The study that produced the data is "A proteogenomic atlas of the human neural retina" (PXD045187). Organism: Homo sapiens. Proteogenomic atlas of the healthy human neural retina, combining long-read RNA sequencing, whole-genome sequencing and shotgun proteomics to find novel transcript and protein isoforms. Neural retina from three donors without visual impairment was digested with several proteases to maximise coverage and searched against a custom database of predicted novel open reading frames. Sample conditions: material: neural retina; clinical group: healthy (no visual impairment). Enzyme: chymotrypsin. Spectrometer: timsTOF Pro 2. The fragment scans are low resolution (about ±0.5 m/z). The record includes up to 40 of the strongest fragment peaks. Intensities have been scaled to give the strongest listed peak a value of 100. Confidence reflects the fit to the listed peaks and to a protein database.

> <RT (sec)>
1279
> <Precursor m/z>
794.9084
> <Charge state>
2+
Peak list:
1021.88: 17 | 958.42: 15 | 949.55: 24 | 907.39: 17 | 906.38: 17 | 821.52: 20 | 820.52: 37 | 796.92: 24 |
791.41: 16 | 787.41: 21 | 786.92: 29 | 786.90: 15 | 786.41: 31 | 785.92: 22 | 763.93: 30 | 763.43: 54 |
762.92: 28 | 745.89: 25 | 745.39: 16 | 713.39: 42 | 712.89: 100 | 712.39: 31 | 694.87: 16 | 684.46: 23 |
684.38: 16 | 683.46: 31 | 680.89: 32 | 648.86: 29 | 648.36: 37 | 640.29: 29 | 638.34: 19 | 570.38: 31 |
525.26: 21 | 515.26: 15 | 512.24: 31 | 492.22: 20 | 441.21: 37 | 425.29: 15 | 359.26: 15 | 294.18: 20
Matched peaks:
- y2, 294.18
- y3, 441.21
- y4, 512.24
- y5, 640.29
- y7, 906.38
- y10^2, 638.34
- y11^2, 694.87
- y12^2, 745.39
- b5, 570.38
- b6, 683.46
- b7, 820.52
- b8, 949.55
- b11^2, 648.36
- b12^2, 712.39
- b4-17, 425.29
- precursor-18^2, 785.92
- b6 13C, 684.38
- b7 13C, 821.52
Sequences that fit:
1. VTIKQLHEQAM[Oxidation]QF: near certain, 99%
Elemental formula: C70H113N19O21S
Calculated mass: 1587.8079 Da
Mass error: -3.6 ppm
Matched intensity: 42%
Backbone bonds with an ion: 11 of 12
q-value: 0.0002
Source protein: Dynactin subunit 2 (DCTN2, Q13561)
Protein positions: 334-346
Protein's organism: Homo sapiens
Observed mass: 1587.802 Da
Order taken from the database: K4-Q5